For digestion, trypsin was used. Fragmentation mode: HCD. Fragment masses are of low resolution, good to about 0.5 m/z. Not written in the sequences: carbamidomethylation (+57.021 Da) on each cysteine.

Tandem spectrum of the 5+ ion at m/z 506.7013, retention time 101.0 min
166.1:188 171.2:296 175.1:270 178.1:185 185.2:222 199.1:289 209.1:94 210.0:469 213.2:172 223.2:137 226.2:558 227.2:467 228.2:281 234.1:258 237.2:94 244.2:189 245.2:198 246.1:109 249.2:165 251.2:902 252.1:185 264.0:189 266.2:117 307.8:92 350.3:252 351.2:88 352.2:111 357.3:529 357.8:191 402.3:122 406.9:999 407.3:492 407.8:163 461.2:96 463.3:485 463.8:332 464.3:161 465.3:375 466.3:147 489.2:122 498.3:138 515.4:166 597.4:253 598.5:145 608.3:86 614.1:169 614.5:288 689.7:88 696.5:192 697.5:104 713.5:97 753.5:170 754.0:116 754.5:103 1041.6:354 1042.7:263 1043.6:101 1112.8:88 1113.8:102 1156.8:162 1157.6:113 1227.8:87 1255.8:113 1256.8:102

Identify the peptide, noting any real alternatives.
LHVDPENFRLLGNVLVVVLARR
Confidence in the match: 99%
Other possibilities: none found

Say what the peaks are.
166.1: y2++; 175.1: y1; 223.2: a2; 251.2: b2; 307.8: y5++; 350.3: b3; 351.2: b3 isotope; 357.3: y6++; 402.3: y3; 406.9: y7++; 463.3: y8++; 465.3: b4; 466.3: b4 isotope; 498.3: y4-NH3; 515.4: y4; 597.4: y5-NH3; 614.5: y5; 696.5: b12++ or y6-NH3; 713.5: y6; 753.5: b13++

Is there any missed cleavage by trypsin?
Missed cleavages: 2; C-terminal to R9 and R21.

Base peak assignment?
The peak at m/z 406.9 is assigned to y7++, which represents the last 7 residues (VVVLARR), charge 2+.